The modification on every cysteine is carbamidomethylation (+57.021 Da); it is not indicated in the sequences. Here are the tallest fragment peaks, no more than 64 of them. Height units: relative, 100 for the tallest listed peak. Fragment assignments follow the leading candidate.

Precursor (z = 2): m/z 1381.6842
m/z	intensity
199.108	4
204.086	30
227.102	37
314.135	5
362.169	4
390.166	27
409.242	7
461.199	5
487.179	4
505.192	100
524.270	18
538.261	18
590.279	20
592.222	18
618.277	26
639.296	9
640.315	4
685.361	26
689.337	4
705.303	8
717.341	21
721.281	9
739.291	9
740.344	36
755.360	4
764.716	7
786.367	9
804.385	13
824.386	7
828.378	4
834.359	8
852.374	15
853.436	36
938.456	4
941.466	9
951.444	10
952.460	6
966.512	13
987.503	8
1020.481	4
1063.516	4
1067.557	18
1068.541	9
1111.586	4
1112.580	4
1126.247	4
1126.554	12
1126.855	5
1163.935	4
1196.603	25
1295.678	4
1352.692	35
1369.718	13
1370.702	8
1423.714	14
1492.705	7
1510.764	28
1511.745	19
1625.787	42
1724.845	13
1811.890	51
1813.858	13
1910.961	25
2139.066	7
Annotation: 409.242 (y_3 +YVK); 524.270 (y_4 +D); 639.296 (y_5 +D); 740.344 (y_6 +T); 853.436 (y_7 +I); 966.512 (y_8 +I); 1067.557 (y_9 +T); 1196.603 (y_10 +E); 1295.678 (y_11 +V); 1352.692 (y_12 +G); 1510.764 (y_14 +SA); 1625.787 (y_15 +D); 1724.845 (y_16 +V); 1811.890 (y_17 +S); 1910.961 (y_18 +V); 2139.066 (y_20 +DI); 461.199 (b_4); 739.291 (b_6 +YD); 852.374 (b_7 +I); 951.444 (b_8 +V); 804.385 (y_15-H2O 2+); 721.281 (b_6-H2O); 834.359 (b_7-H2O); 824.386 (a_7); 199.108 (int(PE-CO)); 227.102 (int(PE)); 314.135 (int(SPE)); 390.166 (int(PEY)); 505.192 (int(PEYD)); 618.277 (int(PEYDI)); 717.341 (int(PEYDIV))
Interpretation: FSPEYDIVSVDSAGVETIITDDYVK
Probability correct: 90%
PTMs: none
Precursor mass error: +11.5 ppm
Organism: Dreissena polymorpha
Observed mass: 2761.354 Da
Residues whose order the peaks leave open: F1-E4, S12-A13, Y23-K25

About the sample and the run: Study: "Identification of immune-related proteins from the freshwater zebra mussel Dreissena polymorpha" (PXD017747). Sampled organism(s): Dreissena polymorpha. Digestion enzyme: trypsin. Source instrument: Q Exactive HF.